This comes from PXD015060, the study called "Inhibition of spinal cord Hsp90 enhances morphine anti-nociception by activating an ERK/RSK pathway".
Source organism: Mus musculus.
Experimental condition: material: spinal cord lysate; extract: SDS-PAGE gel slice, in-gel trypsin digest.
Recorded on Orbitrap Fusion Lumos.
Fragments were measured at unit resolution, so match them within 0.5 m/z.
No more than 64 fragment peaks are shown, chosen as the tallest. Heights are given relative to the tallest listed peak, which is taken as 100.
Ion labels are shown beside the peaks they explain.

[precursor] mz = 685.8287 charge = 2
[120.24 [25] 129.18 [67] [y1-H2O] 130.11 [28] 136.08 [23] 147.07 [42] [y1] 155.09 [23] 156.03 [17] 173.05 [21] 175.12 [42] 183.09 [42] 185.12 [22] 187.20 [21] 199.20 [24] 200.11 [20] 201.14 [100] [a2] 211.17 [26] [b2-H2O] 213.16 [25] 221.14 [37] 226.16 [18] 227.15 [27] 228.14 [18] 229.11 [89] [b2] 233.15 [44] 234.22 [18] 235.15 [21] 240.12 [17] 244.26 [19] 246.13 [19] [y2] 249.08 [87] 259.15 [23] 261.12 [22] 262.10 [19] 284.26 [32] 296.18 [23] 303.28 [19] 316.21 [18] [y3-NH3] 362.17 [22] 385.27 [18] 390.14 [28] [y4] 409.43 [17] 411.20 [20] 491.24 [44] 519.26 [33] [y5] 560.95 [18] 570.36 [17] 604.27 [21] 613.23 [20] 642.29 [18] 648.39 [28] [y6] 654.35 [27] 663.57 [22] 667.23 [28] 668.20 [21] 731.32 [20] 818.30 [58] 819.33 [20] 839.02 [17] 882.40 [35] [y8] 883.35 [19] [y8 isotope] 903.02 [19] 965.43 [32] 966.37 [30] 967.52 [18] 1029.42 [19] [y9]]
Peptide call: EVIFSM[Oxidation]EEGSVK
Reliability: firm
Modified residues: oxidation on M6
Calculated monoisotopic mass: 1369.6435 Da
Intensity explained: 29%
Cleavages seen: 8 of 11
From protein: Echinoderm microtubule-associated protein-like 2 (Eml2, Q7TNG5)
Precursor neutral mass: 1369.643 Da
Stretches of unproven order: E1-V2, S5-M6, G9-S10